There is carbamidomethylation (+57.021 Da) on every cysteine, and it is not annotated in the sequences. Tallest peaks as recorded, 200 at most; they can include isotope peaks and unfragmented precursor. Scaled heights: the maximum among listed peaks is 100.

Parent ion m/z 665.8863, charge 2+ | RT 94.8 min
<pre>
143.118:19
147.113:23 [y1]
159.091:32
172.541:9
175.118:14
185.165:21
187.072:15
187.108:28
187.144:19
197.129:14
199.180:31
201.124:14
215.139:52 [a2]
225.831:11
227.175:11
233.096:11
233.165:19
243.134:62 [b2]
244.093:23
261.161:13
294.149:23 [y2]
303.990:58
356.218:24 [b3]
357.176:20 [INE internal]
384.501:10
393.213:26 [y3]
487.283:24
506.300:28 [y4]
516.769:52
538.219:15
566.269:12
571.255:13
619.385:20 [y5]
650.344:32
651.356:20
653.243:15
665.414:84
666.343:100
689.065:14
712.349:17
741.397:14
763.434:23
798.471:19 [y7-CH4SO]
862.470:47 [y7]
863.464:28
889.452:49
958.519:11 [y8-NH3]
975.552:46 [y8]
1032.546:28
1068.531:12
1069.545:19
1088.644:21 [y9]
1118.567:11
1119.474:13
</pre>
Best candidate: ELIINEILVM(ox)K (99%)
Modified residues: oxidation on M10; Theoretical neutral mass: 1329.7578 Da; Mass error: +0.2 ppm; Matched intensity: 30%; Species: Bos taurus; Measured neutral mass: 1329.758 Da; Order taken from the database: E1-L2, N5-E6

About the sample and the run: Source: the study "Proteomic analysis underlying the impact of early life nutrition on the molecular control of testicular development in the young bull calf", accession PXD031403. Species of origin: Bos taurus. Sample conditions: material: testes parenchyma. Proteins were digested with trypsin. How were the spectra acquired? On Q Exactive, using HCD.